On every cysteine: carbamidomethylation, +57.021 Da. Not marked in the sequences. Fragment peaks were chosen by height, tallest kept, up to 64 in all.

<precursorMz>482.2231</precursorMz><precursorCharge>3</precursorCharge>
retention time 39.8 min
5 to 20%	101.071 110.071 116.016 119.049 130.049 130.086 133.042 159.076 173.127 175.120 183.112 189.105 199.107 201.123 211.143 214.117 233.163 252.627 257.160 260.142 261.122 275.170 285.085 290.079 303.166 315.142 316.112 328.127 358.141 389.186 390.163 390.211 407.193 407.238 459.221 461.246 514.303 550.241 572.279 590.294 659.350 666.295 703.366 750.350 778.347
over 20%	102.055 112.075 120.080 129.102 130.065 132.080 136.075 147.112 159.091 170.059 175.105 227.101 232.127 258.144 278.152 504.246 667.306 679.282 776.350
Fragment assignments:
mz,ion
147.112,y1
278.152,y2
407.193,y3
504.246,y4
252.627,y4++
667.306,y5
390.211,b4
550.241,b5
679.282,b6
778.347,b7
129.102,y1-H2O
130.086,y1-NH3
260.142,y2-H2O
261.122,y2-NH3
389.186,y3-H2O
390.163,y3-NH3
358.141,int PEM
102.055,imm. E
120.080,imm. F
133.042,imm. C(cam)
136.075,imm. Y
Peptide candidates:
- KGGFCEVYPEMK: 99%
Molecular formula: C64H97N15O19S2 | Calculated mass: 1443.6527 Da | Backbone bonds with an ion: 8 of 11 | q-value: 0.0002 | From protein: Methylene-tetrahydrofolate reductase C-terminal-like domain-containing protein (NITMOv2_0677, A0A0K2G830) | Taxon: Nitrospira moscoviensis | Measured neutral mass: 1443.647 Da | Residues the ladder does not order: K1-F4

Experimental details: The origin of the sample is Nitrospira moscoviensis. Sample conditions: run type: fraction series; strain: M-1; genome: NZ_CP011801.1; material: cells; medium: NOB mineral salts medium with nitrite; setting: membrane bioreactor, steady state; extract: soluble protein fraction, high pH reversed-phase fractionated; fraction: high pH fraction 3. enzyme=trypsin. Acquired on Q Exactive.